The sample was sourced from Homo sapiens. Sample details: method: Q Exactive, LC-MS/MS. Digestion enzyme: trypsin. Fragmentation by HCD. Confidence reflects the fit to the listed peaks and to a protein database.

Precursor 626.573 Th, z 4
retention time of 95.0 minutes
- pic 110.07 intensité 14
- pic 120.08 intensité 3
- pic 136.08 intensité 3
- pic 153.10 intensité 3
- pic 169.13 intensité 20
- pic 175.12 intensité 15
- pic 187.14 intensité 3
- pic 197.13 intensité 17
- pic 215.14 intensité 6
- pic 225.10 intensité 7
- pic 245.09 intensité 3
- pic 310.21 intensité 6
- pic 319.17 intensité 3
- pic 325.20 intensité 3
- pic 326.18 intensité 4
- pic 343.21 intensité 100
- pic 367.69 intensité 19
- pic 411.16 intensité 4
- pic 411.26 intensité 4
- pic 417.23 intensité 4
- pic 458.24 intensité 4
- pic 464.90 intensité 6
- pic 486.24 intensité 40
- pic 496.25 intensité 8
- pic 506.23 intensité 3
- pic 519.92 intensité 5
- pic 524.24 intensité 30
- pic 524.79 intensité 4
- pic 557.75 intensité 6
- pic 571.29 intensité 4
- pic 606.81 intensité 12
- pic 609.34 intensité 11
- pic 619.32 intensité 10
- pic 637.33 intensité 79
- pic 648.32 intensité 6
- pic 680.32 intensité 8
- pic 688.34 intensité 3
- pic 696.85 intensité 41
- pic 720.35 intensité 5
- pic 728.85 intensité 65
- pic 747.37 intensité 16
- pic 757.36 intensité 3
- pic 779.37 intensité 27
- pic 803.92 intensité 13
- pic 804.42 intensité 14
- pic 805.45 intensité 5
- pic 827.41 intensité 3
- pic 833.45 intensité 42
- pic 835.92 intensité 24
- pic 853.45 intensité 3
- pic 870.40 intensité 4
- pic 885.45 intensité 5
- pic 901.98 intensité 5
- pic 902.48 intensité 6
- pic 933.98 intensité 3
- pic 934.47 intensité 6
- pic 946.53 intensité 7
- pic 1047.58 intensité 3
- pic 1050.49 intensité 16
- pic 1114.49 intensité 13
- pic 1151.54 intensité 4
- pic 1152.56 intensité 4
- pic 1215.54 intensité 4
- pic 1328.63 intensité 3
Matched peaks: y1 at 175.12, y3 at 343.21, y4 at 458.24, y10(2+) at 571.29, y11(2+) at 606.81, y12(2+) at 680.32, y13(2+) at 728.85, y13(3+) at 486.24, y14(2+) at 779.37, y14(3+) at 519.92, y15(2+) at 835.92, y16(2+) at 885.45, y17(2+) at 933.98, b2 at 225.10, b4 at 411.16, b5 at 524.24, b6 at 637.33, b6(2+) at 319.17, b7(2+) at 367.69, b8 at 833.45, b8(2+) at 417.23, b9 at 946.53, b10 at 1047.58, y3-H2O at 325.20, y3-NH3 at 326.18, y12-CH4SO(2+) at 648.32, y13-CH4SO(2+) at 696.85, y14-CH4SO(2+) at 747.37, y15-CH4SO(2+) at 803.92, y15-NH3(2+) at 827.41, y16-CH4SO(2+) at 853.45, y17-CH4SO(2+) at 901.98, b5-H2O at 506.23, b6-H2O at 619.32, a5 at 496.25, a6 at 609.34, internal-PV-CO at 169.13, internal-IT-CO at 187.14, internal-PV at 197.13, internal-IT at 215.14, internal-PM(+15.99) at 245.09, internal-LPV at 310.21, internal-PVIT at 411.26, imm H at 110.07, y15-CH4SO(2+) 13C at 804.42, y17-CH4SO(2+) 13C at 902.48, y17(2+) 13C at 934.47
Match: HSEGLLPVITPM(+15.99)AGNQRVEDPAR
Reliability: near certain
Share of listed intensity explained: 89% | Species: Homo sapiens | Order taken from the database: H1-S2, E3-G4, G14-E19, P21-A22